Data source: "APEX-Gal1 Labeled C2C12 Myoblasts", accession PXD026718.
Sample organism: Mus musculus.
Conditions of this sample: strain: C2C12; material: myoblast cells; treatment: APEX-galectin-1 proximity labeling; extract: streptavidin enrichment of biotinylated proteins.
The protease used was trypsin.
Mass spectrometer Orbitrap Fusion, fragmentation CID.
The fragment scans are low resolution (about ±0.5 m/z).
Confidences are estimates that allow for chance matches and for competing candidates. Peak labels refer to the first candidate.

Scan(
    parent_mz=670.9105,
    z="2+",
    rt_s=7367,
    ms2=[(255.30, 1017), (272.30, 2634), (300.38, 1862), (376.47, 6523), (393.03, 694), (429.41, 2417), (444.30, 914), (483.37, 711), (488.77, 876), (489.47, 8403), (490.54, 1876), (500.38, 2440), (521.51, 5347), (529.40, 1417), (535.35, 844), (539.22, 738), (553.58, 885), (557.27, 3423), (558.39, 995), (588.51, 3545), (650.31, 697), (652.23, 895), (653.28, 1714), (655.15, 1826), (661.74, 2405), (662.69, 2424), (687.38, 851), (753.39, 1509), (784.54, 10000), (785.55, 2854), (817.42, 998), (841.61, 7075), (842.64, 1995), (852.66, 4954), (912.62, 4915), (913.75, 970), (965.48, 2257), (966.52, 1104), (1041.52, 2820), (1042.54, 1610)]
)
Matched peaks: y1 376.47; y2 489.47; y3 588.51; y4 687.38; y5 784.54; y5^2+ 393.03; y6 841.61; y7 912.62; y8 1041.52; y8^2+ 521.51; b2 300.38; b3 429.41; b4 500.38; b5 557.27; b7 753.39; b8 852.66; b9 965.48; b4-17 483.37; b5-18 539.22; a2 272.30; y2 isotope 490.54; b5 isotope 558.39; y5 isotope 785.55; y6 isotope 842.64; y7 isotope 913.75; b9 isotope 966.52; y8 isotope 1042.54
Assignment: WIEAGPVVLK(tmt) (0.99)
Matched intensity: 83%; Bonds covered: 8 of 9; Neutral mass: 1339.806 Da; Order not fixed by the main ion series: W1-I2